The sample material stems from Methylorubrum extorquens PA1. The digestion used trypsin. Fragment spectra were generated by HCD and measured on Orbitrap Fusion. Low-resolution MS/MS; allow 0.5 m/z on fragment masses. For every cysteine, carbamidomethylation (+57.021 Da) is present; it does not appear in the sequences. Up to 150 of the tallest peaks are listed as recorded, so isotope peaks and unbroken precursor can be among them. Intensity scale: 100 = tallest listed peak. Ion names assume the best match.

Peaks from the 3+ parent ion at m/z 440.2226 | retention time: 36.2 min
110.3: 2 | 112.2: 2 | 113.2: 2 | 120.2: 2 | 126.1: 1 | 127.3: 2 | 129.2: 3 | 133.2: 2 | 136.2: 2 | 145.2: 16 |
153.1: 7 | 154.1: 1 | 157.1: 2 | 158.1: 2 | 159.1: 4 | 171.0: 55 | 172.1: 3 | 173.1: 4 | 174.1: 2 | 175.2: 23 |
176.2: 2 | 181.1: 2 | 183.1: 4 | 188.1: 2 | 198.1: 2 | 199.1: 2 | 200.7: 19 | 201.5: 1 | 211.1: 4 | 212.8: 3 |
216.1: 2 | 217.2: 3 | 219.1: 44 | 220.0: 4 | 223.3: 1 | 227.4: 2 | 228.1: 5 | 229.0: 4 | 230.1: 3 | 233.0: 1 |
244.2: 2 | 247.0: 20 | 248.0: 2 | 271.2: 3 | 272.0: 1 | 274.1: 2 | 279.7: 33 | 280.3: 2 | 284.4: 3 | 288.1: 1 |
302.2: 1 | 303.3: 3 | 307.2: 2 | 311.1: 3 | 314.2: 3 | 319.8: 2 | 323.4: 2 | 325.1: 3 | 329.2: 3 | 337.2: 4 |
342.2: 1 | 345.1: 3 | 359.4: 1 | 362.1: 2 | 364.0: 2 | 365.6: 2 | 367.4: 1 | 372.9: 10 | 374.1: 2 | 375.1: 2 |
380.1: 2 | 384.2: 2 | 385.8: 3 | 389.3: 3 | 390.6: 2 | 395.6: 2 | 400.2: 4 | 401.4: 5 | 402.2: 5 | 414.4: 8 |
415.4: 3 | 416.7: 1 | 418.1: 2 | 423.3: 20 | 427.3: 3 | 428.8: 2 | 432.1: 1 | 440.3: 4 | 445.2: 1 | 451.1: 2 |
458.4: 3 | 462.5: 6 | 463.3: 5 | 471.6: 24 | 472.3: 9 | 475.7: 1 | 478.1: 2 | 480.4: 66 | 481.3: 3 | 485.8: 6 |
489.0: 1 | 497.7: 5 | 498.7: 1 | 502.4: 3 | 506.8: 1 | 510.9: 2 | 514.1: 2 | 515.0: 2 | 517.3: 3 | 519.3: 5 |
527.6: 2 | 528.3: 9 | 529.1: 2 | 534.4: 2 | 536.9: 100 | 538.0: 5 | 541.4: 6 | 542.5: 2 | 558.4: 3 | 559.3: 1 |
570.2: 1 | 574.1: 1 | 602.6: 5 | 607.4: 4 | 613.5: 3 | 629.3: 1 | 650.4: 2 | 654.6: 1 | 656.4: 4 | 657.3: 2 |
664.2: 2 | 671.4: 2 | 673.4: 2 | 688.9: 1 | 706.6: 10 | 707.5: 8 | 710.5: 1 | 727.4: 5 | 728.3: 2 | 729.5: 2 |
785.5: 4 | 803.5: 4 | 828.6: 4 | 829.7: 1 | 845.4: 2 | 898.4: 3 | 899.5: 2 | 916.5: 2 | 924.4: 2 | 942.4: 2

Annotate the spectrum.
175.2 -> y1 | 558.4 -> y4 | 673.4 -> y5 | 372.9 -> y6 2+ | 423.3 -> y7 2+ | 480.4 -> y8 2+ | 536.9 -> y9 2+ | 247.0 -> b2 | 219.1 -> a2 | 471.6 -> y8-H2O 2+ or y8-NH3 2+

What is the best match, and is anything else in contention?
DMLNTADNIRR (confidence 0.99)

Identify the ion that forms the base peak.
The ion y9 2+ accounts for m/z 536.9: the last 9 residues (LNTADNIRR), charge 2+.